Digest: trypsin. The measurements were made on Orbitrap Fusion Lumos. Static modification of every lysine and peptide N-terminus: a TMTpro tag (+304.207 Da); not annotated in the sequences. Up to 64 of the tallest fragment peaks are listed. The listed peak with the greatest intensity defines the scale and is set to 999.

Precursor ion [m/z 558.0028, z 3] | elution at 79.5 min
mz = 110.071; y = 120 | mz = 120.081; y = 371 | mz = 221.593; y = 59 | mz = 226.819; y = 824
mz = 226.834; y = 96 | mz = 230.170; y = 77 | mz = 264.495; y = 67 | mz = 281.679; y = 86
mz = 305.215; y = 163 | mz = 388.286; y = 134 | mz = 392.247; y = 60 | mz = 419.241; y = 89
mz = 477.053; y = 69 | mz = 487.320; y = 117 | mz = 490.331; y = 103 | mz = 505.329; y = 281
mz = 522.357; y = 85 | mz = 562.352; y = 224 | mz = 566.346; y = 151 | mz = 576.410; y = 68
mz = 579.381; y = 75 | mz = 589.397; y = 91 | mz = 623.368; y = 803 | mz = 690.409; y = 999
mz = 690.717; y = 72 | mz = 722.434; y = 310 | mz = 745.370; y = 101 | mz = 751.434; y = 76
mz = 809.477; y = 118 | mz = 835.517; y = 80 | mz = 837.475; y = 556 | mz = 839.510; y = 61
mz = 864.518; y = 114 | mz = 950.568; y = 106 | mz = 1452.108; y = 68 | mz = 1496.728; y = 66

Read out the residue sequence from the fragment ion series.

Precursor at m/z 558.0028 and 3+, hence neutral mass 1670.987 Da.

y series, read from the C-terminus, starting from water plus a proton (19.018):
y2 566.346: +547.328 = a mass that would fit D + K(+304.21)
y3 623.368: +57.022 = G
y4 722.434: +99.066 = V
y5 835.517: +113.083 = L/I
Going from the last y ion to the whole peptide (MH+): 836.48 = a stretch of undetermined residues

The b ions, taken from the N-terminus, build up from a proton (1.007):
b1 392.247: +391.240 = S with the terminal +304.21
b2 505.329: +113.082 = L/I
b3 562.352: +57.023 = G
b4 690.409: +128.057 = Q
b5 837.475: +147.066 = F
b6 950.568: +113.093 = L/I

Putting the steps together: SLGQFLVG[547.328]. This is not a full sequence. Each L may be isoleucine.

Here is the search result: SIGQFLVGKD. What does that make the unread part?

K[TMTpro]D weighs 547.329, for the gap of 547.328.
Peptide mass: 1670.985 Da (calculated).

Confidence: 99%
Explained peaks:
| m/z | ion |
|---|---|
| 120.081 | immonium F |
| 305.215 | cleaved tag |
| 392.247 | b1 |
| 487.320 | b2-H2O |
| 490.331 | int(GK) |
| 505.329 | b2 |
| 562.352 | b3 |
| 566.346 | y2 |
| 589.397 | int(VGK) |
| 623.368 | y3 |
| 690.409 | b4 |
| 722.434 | y4 |
| 809.477 | a5 |
| 835.517 | y5 |
| 837.475 | b5 |
| 950.568 | b6 |